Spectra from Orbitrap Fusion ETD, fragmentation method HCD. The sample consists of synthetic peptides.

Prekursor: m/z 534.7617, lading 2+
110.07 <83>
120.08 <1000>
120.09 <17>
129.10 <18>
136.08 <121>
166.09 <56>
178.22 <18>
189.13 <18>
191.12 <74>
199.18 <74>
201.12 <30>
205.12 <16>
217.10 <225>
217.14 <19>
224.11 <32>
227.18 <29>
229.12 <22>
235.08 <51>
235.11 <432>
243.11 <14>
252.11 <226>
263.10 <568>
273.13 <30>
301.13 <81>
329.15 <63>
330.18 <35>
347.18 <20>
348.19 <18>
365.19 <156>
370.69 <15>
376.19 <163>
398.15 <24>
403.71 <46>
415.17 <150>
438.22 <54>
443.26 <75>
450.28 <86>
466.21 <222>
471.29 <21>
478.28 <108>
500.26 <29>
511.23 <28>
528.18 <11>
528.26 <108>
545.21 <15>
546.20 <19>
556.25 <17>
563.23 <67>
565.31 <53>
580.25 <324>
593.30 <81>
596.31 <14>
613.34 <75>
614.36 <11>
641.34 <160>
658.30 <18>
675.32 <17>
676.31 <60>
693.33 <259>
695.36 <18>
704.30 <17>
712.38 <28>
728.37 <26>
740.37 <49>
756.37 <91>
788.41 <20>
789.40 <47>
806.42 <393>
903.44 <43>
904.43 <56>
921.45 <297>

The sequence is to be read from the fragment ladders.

Precursor: m/z 534.7617; charge: 2+; neutral mass: 1067.509 Da.

y ions: C-terminus first, starting mass water plus a proton (19.018):
y1 166.09: +147.07 = F
y2 329.15: +163.06 = Y
y3 466.21: +137.06 = H
y4 580.25: +114.04 = N
y5 693.33: +113.08 = L/I
y6 806.42: +113.09 = L/I
y7 921.45: +115.03 = D
Last y ion to whole peptide (MH+): 147.07 = F

b ladder, read from the N-terminal end, beginning with a proton (1.007):
b2 263.10: +262.09 = possibly D + F, or M + M (order not shown)
b3 376.19: +113.09 = L/I
b 740.37: +364.18 = a stretch that the mass alone does not identify
b 903.44: +163.07 = Y
End of the b ladder to MH+ - H2O: 147.07 = F

FDLINHYF, calculated mass 1067.508 Da, is the peptide that was matched. The masses do not tell L from I, so that choice is not read from the ladders.

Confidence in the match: 0.99
What each peak is: {"H immonium": 110.07, "F immonium": 120.08, "Y immonium": 136.08, "y1": 166.09, "internal LI-CO": 199.18, "internal DL-CO": 201.12, "internal NH-CO": 224.11, "internal LI": 227.18, "internal DL": 229.12, "a2": 235.11, "internal NH": 252.11, "b2": 263.10, "internal HY-CO": 273.13, "internal HY": 301.13, "y2": 329.15, "a3": 348.19, "internal INH": 365.19, "b6^2": 370.69, "b3": 376.19, "y6^2": 403.71, "internal NHY": 415.17, "y3": 466.21, "internal LINH": 478.28, "internal INHY": 528.26, "y4-NH3": 563.23, "y4": 580.25, "y5-NH3": 676.31, "y5": 693.33, "a6": 712.38, "b6": 740.37, "y6-NH3": 789.40, "y6": 806.42, "b7": 903.44, "y7-NH3": 904.43, "y7": 921.45}